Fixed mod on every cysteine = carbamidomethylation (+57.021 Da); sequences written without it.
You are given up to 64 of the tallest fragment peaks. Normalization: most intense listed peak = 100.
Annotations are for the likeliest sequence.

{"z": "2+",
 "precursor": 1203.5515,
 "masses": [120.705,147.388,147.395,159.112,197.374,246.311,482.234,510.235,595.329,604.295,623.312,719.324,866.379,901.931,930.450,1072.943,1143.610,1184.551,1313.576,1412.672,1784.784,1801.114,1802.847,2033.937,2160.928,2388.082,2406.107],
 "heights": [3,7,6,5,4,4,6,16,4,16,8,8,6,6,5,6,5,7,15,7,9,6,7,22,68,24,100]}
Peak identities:
604.295  y5
719.324  y6 +D
866.379  y7 +F
2033.937  y17
510.235  b5
623.312  b6 +L
1184.551  b11
1313.576  b12 +E
1412.672  b13 +V
2160.928  b19
1784.784  b16-H2O
159.112  a2
482.234  a5
2406.107  precursor
Call: SVADHLGTEHHEVQFDENDVK, probability 99%
Modified residues: none
Monoisotopic mass: 2405.0884 Da
Precursor mass error: +0.0 ppm
Backbone bonds with an ion: 10 of 20
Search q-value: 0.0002
From protein: Asparagine synthetase [glutamine-hydrolyzing] (LOC113495260, A0A7E5VN03)
Position in protein: 299-319
Taxon: Trichoplusia ni
Neutral mass: 2405.088 Da

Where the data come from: Organisms in this study: Spodoptera frugiperda and Trichoplusia ni. The proteins underwent trypsin digestion. The software merged each recognised isotope cluster into one peak at charge 1.